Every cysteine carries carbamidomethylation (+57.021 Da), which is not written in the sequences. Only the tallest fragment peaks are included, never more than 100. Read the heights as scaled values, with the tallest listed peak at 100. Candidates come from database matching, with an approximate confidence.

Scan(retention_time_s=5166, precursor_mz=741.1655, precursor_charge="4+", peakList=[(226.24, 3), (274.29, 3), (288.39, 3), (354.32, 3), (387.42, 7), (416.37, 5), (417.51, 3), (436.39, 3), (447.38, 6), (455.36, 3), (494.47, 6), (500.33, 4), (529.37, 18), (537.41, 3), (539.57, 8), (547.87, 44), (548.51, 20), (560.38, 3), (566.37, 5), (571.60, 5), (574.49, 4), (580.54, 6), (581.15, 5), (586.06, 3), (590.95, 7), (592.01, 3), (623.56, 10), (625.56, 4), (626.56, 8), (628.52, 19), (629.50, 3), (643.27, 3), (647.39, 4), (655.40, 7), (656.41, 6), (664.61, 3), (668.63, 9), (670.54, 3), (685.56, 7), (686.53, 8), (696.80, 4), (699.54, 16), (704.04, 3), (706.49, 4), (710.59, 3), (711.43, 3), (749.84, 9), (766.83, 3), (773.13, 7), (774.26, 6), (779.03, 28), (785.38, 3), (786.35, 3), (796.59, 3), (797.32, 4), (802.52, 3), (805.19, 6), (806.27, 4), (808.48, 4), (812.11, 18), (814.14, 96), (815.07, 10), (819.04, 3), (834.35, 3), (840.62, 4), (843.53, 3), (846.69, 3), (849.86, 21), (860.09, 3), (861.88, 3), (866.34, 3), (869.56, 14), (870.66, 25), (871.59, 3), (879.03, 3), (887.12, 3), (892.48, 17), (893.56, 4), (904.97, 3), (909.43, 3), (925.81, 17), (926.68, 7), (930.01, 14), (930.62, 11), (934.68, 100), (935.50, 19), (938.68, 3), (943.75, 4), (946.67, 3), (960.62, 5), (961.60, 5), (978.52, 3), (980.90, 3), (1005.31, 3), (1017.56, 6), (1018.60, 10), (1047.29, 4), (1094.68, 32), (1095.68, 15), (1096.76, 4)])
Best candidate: SKGTAEKLQPEDITQIQPQQLVLQLR (secure)
Elemental formula: C129H221N37O42; Bonds covered: 12 of 25; Protein match: Integrin beta-1 (ITGB1, P53712); Position in protein: 99-124; Protein's organism: Bos taurus; Neutral mass: 2960.633 Da; Stretches of unproven order: S1-P10, E11-I13, P18-Q19, Q20-L21
Peak annotations: y4 at 529.37, y9(2+) at 547.87, b17(3+) at 623.56, y5 at 628.52, y5 iso1 at 629.50, y11(2+) at 668.63, b13(2+) at 699.54, b14(2+) at 749.84, b21(3+) at 779.03, b22(3+) at 812.11, b15(2+) at 814.14, b23(3+) at 849.86, y7 at 869.56, b16(2+) at 870.66, b24(3+) at 892.48, b25(3+) at 930.01, b17(2+) at 934.68, y16(2+) at 961.60, y9 at 1094.68, y9 iso1 at 1095.68

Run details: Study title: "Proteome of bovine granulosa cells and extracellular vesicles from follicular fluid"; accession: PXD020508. Sample source (organism): Bos taurus. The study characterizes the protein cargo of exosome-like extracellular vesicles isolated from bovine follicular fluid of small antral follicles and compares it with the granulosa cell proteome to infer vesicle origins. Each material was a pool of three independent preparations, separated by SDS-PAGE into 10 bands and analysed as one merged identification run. Experimental condition: material: follicular fluid extracellular vesicles; setting: small antral follicles 3-6 mm; extract: SDS-PAGE 10 bands, in-gel trypsin digest. The protease here was trypsin. Instrument used: LTQ Orbitrap Velos. Fragment masses are of low resolution, good to about 0.5 m/z.